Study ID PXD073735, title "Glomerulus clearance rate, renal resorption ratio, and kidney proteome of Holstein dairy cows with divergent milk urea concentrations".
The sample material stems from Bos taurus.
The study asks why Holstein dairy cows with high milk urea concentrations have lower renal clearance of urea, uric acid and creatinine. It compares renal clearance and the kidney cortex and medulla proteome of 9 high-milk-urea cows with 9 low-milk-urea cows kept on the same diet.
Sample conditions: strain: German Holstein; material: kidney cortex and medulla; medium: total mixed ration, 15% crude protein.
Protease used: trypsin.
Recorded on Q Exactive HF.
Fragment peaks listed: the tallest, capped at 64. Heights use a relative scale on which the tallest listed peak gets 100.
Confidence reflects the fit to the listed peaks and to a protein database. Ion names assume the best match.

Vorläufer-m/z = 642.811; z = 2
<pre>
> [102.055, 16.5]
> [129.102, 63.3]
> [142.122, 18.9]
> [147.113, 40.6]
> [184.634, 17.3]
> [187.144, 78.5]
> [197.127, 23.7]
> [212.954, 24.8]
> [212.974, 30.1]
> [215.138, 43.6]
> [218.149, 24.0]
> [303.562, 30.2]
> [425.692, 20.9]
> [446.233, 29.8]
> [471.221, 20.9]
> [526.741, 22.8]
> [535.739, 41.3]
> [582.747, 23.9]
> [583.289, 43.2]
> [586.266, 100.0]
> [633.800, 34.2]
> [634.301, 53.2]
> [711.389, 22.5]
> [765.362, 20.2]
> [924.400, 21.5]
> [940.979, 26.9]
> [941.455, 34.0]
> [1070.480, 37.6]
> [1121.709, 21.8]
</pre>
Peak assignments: y1 +K at 147.113, y2 +A at 218.149, y4 +NN at 446.233, y5 +H at 583.289, y6 +K at 711.389, y8 +DD at 941.455, y8^2 at 471.221, y9 +E at 1070.480, y9^2 at 535.739, y10^2 +T at 586.266, b2 +LT at 215.138, y1-18 at 129.102, y8-17 at 924.400, y9-18^2 at 526.741, b2-18 at 197.127, a2 at 187.144, parent-18^2 at 633.800, parent-17^2 at 634.301, imm. E at 102.055
Peptide candidates:
#1 LTEDDKHNNAK (confident, 99%)
Modified residues: none; Monoisotopic mass: 1283.6106 Da; Matched intensity: 76%; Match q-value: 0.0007; Protein: Plastin-3 (PLS3, A7E3Q8); Protein positions: 577-587; Taxon: Bos taurus